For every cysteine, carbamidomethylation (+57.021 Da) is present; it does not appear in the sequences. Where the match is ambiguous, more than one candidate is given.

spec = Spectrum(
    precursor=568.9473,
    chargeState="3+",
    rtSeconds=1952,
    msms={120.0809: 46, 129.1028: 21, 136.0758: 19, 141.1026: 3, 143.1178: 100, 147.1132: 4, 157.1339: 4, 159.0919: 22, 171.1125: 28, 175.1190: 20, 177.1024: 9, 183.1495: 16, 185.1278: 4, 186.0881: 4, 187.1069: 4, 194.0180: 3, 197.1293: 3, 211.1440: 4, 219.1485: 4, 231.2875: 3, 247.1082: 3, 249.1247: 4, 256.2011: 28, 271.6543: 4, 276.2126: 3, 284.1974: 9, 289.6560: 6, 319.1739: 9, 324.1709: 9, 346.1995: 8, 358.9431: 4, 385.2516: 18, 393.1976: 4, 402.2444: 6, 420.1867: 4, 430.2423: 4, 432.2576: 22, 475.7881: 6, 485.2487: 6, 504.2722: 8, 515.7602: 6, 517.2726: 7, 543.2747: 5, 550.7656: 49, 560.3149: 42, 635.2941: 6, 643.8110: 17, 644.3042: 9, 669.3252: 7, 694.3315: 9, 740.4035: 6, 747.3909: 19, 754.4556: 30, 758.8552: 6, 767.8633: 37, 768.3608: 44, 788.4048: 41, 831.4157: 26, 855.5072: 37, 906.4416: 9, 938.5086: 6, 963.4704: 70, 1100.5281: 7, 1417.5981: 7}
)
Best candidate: AVFTWHGCSVQLSGR, 99%
Mods: only the fixed ones
Formula: C75H113N23O21S
Calculated monoisotopic mass: 1703.8202 Da
Cleavages seen: 10 of 14
Protein match: Polyribonucleotide 5'-hydroxyl-kinase Clp1 (CLP1, Q92989)
Location: 64-78
What each peak is: y1 (175.12), y3 (319.17), y4 (432.26), y5 (560.31), y8 (906.44), y9 (963.47), y10 (1100.53), y10 2+ (550.77), y11 2+ (643.81), y12 2+ (694.33), y13 2+ (767.86), b2 (171.11), y5-H2O 2+ (271.65), y11-NH3 2+ (635.29), y13-H2O 2+ (758.86), a2 (143.12), SV internal (187.11), FT internal (249.12), Imm-F (120.08), Imm-W (159.09), y13 2+ isotope (768.36)

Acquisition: Organism: Homo sapiens. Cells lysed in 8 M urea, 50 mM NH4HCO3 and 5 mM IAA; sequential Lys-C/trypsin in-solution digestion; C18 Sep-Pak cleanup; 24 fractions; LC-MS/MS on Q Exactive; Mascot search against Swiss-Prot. Recorded for this sample: run type: fraction series; strain: MHCC97H; material: cells; health: hepatocellular carcinoma; method: Q Exactive, data-dependent LC-MS/MS; fraction: fraction 17. Note that fragmentation was by HCD.